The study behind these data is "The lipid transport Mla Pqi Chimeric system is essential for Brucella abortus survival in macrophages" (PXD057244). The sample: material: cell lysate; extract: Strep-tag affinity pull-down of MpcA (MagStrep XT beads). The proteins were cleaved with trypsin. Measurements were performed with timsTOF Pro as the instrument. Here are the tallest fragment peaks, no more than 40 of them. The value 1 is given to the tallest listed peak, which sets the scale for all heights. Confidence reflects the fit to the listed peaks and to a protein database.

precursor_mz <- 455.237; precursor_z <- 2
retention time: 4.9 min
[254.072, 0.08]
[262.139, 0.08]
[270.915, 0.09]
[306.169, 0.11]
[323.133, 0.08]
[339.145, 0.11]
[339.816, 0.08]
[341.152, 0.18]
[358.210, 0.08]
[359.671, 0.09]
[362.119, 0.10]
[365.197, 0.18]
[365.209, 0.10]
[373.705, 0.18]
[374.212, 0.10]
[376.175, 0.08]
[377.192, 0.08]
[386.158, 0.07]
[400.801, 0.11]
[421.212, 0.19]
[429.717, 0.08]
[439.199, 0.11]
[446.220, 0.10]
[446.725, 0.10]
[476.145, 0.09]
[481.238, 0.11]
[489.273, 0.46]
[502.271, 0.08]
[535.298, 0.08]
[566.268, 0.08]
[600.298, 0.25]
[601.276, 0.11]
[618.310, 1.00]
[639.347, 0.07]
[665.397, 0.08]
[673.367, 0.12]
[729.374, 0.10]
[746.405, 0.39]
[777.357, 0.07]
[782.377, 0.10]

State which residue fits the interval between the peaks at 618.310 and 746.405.
The observed gap, 128.095, agrees with the residue mass of lysine (K), 128.095.

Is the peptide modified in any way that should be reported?
No, none to report.

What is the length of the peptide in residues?
A total of 7 residues.

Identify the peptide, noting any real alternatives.
YKEINDK
Probability correct: 99%

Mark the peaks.
- 262.139: y2
- 365.197: y6-NH3++
- 373.705: y6++
- 421.212: b3
- 446.725: precursor-NH3++
- 489.273: y4
- 600.298: y5-H2O
- 601.276: y5-NH3
- 618.310: y5
- 729.374: y6-NH3
- 746.405: y6

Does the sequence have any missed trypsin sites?
Yes, 1: after K2.